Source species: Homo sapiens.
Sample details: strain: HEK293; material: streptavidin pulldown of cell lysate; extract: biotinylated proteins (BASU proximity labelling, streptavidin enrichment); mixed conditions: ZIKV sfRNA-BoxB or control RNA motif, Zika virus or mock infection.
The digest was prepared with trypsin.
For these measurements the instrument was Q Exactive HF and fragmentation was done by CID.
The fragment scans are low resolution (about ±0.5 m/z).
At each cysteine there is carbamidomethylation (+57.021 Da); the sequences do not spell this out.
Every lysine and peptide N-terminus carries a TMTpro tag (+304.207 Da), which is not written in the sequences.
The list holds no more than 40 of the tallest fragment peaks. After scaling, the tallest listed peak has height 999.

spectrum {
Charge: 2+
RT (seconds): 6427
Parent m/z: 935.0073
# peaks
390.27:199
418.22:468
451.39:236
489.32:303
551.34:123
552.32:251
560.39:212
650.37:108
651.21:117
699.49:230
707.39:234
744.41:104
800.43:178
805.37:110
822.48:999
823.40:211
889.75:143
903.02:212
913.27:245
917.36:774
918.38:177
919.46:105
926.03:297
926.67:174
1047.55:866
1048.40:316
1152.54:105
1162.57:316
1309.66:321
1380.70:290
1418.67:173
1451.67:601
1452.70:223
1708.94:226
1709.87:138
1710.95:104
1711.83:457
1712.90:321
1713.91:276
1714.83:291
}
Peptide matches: {"IAAFDSCTFTK": "99%"}
Modifications: only the fixed ones | Calculated monoisotopic mass: 1867.9999 Da | Precursor mass error: +0.1 ppm | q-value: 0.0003 | Source protein: BCAS3 microtubule associated cell migration factor (BCAS3, Q9H6U6) | Organism: Homo sapiens | Stretches of unproven order: S6-C7
Assigned peaks: 822.48 b5 | 1047.55 y6 | 1451.67 y10 | 418.22 b1 | 1309.66 y8 | 1162.57 y7 | 1048.40 y6 isotope | 489.32 b2 | 926.03 p-H2O^2+ | 1380.70 y9 | 552.32 y2 | 451.39 y1 | 707.39 b4 | 699.49 y3 | 1452.70 y10 isotope | 560.39 b3 | 823.40 b5 isotope | 390.27 a1 | 800.43 y4 | 1418.67 b10 | 1152.54 b8-H2O